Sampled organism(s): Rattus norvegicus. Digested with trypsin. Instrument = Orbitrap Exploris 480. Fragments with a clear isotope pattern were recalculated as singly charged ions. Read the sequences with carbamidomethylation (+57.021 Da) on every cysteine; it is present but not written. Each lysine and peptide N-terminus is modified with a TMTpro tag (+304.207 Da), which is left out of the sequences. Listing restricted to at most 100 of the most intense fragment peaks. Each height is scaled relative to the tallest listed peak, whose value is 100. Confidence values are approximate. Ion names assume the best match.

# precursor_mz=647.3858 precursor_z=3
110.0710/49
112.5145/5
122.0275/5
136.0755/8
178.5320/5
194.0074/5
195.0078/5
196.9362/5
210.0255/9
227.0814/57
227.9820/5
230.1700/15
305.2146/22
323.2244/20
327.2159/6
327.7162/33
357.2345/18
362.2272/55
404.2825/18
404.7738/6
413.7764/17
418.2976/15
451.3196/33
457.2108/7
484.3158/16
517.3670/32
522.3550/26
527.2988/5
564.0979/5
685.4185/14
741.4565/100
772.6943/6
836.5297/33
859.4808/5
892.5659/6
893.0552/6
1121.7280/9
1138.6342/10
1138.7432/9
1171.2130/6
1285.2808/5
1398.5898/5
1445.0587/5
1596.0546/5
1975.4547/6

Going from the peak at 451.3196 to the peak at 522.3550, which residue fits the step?
They sit 71.0354 apart, and that matches alanine (A) (residue mass 71.0371).

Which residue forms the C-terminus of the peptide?
K (lysine).

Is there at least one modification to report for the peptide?
No.

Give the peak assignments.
[(110.07, "Imm-H"), (136.08, "Imm-Y"), (305.21, "whole tag"), (327.72, "b3^2"), (362.23, "b4-H2O^2"), (404.28, "b1"), (451.32, "y1"), (484.32, "b6^2"), (517.37, "b2"), (522.36, "y2"), (685.42, "y3"), (741.46, "b4"), (836.53, "b5-H2O"), (859.48, "y5")]

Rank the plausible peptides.
VIHSILNSSYAK (confidence 99%)

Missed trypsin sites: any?
No missed cleavages.

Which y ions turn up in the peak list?
y1, y2, y3 and y5.

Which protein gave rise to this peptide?
Tubulin gamma-1 chain (Tubg1, P83888), residues 73 to 84; it is shared, with other genes numbering 3.